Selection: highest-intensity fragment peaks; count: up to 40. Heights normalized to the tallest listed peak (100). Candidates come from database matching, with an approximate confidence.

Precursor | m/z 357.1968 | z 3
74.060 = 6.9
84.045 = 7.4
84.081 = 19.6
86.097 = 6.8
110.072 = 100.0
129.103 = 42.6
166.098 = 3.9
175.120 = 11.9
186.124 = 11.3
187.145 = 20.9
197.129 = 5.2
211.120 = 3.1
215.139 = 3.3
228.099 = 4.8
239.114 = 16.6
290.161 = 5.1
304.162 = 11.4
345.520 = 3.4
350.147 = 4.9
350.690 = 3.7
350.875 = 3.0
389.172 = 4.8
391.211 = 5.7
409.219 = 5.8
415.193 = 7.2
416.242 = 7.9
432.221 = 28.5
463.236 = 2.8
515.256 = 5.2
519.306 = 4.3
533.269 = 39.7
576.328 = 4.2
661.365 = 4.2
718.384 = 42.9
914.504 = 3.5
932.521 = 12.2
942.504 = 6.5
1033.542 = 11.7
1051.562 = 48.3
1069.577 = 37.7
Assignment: HTLGKTQER [99%]
Chemical formula: C44H76N16O15
Precursor mass error: +0.9 ppm
Protein: Anaphase-promoting complex subunit 5 (ANAPC5, Q9UJX4)
Location: 722-730
Measured neutral mass: 1068.569 Da
Assignments: 74.060 = imm. T | 84.045 = imm. E-H2O | 84.081 = imm. K-NH3 | 86.097 = imm. L/I | 110.072 = imm. H | 175.120 = y1 | 186.124 = internal GK | 187.145 = internal TL-CO | 197.129 = internal TL-H2O | 211.120 = a2 | 215.139 = internal TL | 239.114 = b2 | 304.162 = y2 | 350.690 = y6-H2O++ | 391.211 = b4-H2O | 409.219 = b4 | 415.193 = y3-NH3 | 416.242 = y7++ | 432.221 = y3 | 515.256 = y4-H2O | 519.306 = b5-H2O | 533.269 = y4 | 661.365 = y5 | 718.384 = y6 | 914.504 = y8-H2O | 932.521 = y8 | 1069.577 = parent

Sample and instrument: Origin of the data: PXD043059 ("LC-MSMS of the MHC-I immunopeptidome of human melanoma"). The sample is from Homo sapiens. Conditions of this sample: extract: MHC class I immunoprecipitated peptides. Protease: none. The measurements were made on orbitrap.